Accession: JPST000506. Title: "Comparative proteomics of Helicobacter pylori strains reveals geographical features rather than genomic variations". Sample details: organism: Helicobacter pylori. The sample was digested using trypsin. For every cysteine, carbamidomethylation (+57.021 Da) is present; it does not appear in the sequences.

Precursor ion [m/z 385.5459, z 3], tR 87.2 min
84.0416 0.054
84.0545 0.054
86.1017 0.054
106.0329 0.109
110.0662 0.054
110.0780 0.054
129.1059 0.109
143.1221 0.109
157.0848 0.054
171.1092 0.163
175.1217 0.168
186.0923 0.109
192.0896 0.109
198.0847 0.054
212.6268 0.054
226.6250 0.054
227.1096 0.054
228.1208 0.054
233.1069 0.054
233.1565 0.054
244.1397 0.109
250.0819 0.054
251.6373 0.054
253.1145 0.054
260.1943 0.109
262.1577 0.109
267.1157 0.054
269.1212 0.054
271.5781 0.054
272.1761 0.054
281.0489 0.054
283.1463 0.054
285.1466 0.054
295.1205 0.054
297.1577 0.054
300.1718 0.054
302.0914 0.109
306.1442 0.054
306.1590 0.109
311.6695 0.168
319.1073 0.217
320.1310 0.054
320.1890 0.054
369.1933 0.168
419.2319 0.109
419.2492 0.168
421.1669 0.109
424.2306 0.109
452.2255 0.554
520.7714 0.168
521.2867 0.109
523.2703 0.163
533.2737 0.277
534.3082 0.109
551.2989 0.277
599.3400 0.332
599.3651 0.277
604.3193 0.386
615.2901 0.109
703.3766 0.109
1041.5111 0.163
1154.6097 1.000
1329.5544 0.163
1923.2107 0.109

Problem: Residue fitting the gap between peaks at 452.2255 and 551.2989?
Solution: With a residue mass of 99.0684, valine (V) matches the gap of 99.0734.

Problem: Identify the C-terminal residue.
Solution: Arginine, written R.

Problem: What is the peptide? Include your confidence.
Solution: SRAHVANIMR
Match probability: 99%

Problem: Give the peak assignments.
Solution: 175.1217 -> y1+; 306.1590 -> y2+; 419.2492 -> y3+; 533.2737 -> y4+; 604.3193 -> y5+; 703.3766 -> y6+; 534.3082 -> y9++; 244.1397 -> b2+; 452.2255 -> b4+; 226.6250 -> b4++; 551.2989 -> b5+; 311.6695 -> b6++; 227.1096 -> b2-NH3+; 297.1577 -> b3-H2O+; 1154.6097 -> precursor+

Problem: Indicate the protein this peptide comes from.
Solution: Probable chromosome-partitioning protein ParB (parB, O25758, Helicobacter pylori), residues 158 to 167.

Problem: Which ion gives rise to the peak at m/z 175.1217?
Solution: That peak, m/z 175.1217, is y1+: the last residue (R), charge 1+.

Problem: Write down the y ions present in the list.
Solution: y1, y2, y3, y4, y5, y6 and y9.